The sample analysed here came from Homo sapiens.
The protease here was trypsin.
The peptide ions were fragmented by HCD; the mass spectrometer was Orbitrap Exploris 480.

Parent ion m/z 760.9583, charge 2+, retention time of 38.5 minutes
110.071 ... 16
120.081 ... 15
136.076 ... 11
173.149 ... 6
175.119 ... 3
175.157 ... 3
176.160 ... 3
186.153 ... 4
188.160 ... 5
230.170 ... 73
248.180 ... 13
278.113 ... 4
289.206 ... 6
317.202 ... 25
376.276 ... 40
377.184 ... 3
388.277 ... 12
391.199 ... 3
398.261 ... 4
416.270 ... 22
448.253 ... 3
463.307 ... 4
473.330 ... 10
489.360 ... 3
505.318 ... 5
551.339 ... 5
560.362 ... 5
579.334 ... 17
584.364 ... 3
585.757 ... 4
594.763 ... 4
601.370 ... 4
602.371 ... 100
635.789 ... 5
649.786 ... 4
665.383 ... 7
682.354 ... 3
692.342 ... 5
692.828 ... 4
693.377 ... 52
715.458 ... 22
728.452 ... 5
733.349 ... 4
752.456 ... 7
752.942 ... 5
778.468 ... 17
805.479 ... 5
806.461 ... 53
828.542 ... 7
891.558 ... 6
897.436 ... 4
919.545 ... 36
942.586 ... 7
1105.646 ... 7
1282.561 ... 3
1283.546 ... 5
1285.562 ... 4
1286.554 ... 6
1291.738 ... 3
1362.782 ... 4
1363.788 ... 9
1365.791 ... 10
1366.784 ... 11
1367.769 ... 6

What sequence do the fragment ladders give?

The neutral mass calculated from the precursor m/z 760.9583 and charge 2+ is 1519.902 Da.

From a start of water plus a proton (19.018), the y ions read from the C-terminal end:
y1 376.276: +357.258 = K(+229.16)
y2 505.318: +129.042 = E
y3 602.371: +97.053 = P
y4 715.458: +113.087 = L/I
y5 828.542: +113.084 = L/I
y6 942.586: +114.044 = N
y7 1105.646: +163.060 = Y
What is left from the last y ion to MH+: 415.26 = possibly S + V, after taking off the terminal +229.16 (order not shown)

b series, read from the N-terminus, starting from a proton (1.007):
b1 317.202: +316.195 = S with the terminal +229.16
b2 416.270: +99.068 = V
b3 579.334: +163.064 = Y
b4 693.377: +114.043 = N
b5 806.461: +113.084 = L/I
b6 919.545: +113.084 = L/I
What remains between the final b ion and the whole peptide (MH+, less water)? 583.35 = a gap of unknown composition

It matches (+229.16)-SVYNLLPEK(+229.16), which is 1519.902 Da by calculation. The steps do not tell L from I, so the letters chosen there are not shown by the ladders.

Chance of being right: 99%
Fragment annotation:
* 376.276 = y1
* 505.318 = y2
* 602.371 = y3
* 715.458 = y4
* 828.542 = y5
* 942.586 = y6
* 1105.646 = y7
* 317.202 = b1
* 416.270 = b2
* 579.334 = b3
* 693.377 = b4
* 806.461 = b5
* 919.545 = b6
* 584.364 = y3-H2O
* 398.261 = b2-H2O
* 289.206 = a1
* 388.277 = a2
* 551.339 = a3
* 665.383 = a4
* 778.468 = a5
* 278.113 = int(YN)
* 377.184 = int(VYN)
* 391.199 = int(YNL)
* 136.076 = imm. Y
* 230.170 = whole tag